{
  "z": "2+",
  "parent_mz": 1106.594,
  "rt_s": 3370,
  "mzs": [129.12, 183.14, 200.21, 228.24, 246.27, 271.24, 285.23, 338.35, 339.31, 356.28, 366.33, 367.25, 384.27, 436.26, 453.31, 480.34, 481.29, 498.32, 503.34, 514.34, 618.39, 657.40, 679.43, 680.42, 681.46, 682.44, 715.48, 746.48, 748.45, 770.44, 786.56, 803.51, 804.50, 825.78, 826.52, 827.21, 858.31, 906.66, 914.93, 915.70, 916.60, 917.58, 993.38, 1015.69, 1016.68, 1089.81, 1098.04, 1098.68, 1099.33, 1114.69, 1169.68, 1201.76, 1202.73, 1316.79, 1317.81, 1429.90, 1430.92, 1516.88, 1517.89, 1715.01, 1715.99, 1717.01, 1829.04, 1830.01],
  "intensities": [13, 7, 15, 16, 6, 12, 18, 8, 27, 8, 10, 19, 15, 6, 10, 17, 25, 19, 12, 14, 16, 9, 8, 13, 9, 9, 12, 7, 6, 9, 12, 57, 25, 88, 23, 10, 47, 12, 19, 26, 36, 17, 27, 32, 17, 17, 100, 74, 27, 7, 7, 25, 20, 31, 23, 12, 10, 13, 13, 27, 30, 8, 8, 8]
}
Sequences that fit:
* QVGVNPTSIDSVVIGKDQEVK - confident
Share of listed intensity explained: 71%
Cleavages seen: 16 of 20
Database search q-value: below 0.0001
From protein: Aprataxin (APTX, Q7Z2E3)
Protein's organism: Homo sapiens
Precursor neutral mass: 2211.173 Da
Order not shown by the fragments: Q1-V2, P6-T7, Q18-E19, V20-K21
Ion assignments:
1098.04 → precursor-H2O^2
1098.68 → b11
803.51 → y7
858.31 → y16^2
916.60 → y8
1015.69 → y9
1316.79 → y12
1715.99 → y16 13C
993.38 → y19^2
1715.01 → y16
804.50 → y7 13C
1201.76 → y11
481.29 → b5-NH3
1317.81 → y12 13C
1202.73 → y11 13C
498.32 → b5
367.25 → b4-NH3
285.23 → b3
1016.68 → y9 13C
480.34 → b5-H2O
917.58 → y8 13C
618.39 → y5
228.24 → b2
200.21 → a2
384.27 → b4
129.12 → y1-H2O
1516.88 → y14
1517.89 → y14 13C
786.56 → y7-NH3
503.34 → y4
715.48 → y13^2
1429.90 → y13
366.33 → b4-H2O
1430.92 → y13 13C
1830.01 → y17 13C
356.28 → a4
1829.04 → y17
679.43 → b7-NH3
1114.69 → y10
1169.68 → a12
746.48 → y6
246.27 → y2

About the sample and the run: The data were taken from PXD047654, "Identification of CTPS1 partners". The biological material was derived from Homo sapiens. The sample: strain: HEK293T; material: cells; extract: GFP-Trap immunoprecipitate, on-bead tryptic digest. The enzyme used for digestion was trypsin. Data were collected with HCD fragmentation on Orbitrap Fusion. Expect fragment mass errors of up to 0.5 m/z.